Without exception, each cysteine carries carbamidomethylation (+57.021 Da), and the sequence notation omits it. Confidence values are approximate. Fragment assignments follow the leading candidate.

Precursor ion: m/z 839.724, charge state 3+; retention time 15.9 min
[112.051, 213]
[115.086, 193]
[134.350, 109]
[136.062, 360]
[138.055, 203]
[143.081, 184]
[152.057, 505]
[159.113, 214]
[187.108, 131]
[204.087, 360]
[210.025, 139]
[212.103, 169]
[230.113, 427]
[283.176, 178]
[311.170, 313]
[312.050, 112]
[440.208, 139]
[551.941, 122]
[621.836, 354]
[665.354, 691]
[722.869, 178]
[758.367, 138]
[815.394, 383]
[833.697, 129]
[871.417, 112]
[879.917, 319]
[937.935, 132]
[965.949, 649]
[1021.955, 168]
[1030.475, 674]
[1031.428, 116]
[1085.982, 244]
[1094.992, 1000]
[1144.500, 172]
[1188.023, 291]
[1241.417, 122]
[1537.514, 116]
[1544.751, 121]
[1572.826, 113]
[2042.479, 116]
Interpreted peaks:
| m/z | ion |
|---|---|
| 621.836 | y12++ |
| 665.354 | y13++ |
| 722.869 | y14++ |
| 815.394 | y16++ |
| 879.917 | y17++ |
| 965.949 | y19++ |
| 1030.475 | y20++ |
| 1094.992 | y21++ |
| 143.081 | b2 |
| 230.113 | b3 |
| 871.417 | y17-NH3++ |
| 1021.955 | y20-NH3++ |
| 1085.982 | y21-H2O++ |
| 212.103 | b3-H2O |
| 311.170 | b4-H2O |
| 440.208 | b5-H2O |
| 115.086 | a2 |
| 159.113 | SV-CO internal |
| 187.108 | SV internal |
Top hit: AASVEEGDEGQDSPGGQSRGATRQK
Est. probability: 0.90
Modifications: none
Molecular formula: C98H161N35O43
Calculated monoisotopic mass: 2516.1487 Da
Cleavages seen: 10 of 24
Protein's organism: Homo sapiens
Residues the ladder does not order: G7-D8, G10-Q11, P14-K25

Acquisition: Organism(s): Homo sapiens. Sample conditions: material: brain; extract: sarkosyl-insoluble fraction; method: label-free LC-MS/MS, Q Exactive Plus. Protease used: trypsin. These are HCD spectra.